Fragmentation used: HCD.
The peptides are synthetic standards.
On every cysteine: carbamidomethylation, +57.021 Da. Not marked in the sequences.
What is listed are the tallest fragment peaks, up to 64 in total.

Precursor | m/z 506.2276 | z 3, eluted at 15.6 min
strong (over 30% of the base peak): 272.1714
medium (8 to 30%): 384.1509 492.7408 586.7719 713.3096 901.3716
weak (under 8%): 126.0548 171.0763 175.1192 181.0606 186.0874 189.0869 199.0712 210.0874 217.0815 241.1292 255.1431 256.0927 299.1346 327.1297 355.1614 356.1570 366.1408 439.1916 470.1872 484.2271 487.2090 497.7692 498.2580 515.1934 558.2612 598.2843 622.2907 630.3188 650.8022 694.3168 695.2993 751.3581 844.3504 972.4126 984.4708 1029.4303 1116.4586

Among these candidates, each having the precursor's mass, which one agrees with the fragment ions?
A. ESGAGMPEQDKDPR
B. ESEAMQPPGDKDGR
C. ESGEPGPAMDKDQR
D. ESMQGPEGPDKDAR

A; ESGAGMPEQDKDPR.

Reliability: confident
Identified fragments: 175.12 is y1, 272.17 is y2, 630.32 is y5, 984.47 is y8, 492.74 is y8 2+, 558.26 is y9 2+, 586.77 is y10 2+, 622.29 is y11 2+, 650.80 is y12 2+, 694.32 is y13 2+, 217.08 is b2, 255.14 is y2-NH3, 484.23 is y8-NH3 2+, 199.07 is b2-H2O, 256.09 is b3-H2O, 327.13 is b4-H2O, 384.15 is b5-H2O, 515.19 is b6-H2O, 189.09 is a2, 186.09 is internal GAG, 355.16 is internal PEQ, 470.19 is internal PEQD, 598.28 is internal PEQDK, 713.31 is internal PEQDKD